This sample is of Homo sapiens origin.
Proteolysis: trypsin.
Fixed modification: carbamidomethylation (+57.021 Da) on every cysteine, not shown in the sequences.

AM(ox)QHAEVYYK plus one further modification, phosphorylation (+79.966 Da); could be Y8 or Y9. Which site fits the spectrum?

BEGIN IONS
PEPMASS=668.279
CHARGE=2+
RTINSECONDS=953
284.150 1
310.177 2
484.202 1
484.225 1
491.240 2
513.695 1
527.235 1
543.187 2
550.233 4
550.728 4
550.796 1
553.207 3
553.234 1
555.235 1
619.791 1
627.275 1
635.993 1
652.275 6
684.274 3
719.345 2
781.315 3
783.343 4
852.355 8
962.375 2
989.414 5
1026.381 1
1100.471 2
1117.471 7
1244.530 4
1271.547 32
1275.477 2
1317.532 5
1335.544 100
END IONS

Placement on Y8 fits y2 at 310.177, b8++ at 513.695 and b8 at 1026.381; placement on Y9 does not. The modification is assigned to Y8: AM(ox)QHAEVY(ph)YK.

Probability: 99%
Fragment assignments:
mz,ion
310.177,y2
484.202,b4
491.240,b5-CH4SO
513.695,b8++
543.187,int. AEVY(ph)
550.233,y8-H2O++
550.728,y8-NH3++
553.207,y3
555.235,b5
652.275,y4
684.274,b6
719.345,b7-CH4SO
781.315,y5
783.343,b7
852.355,y6
962.375,b8-CH4SO
989.414,y7
1026.381,b8
1117.471,y8
1335.544,parent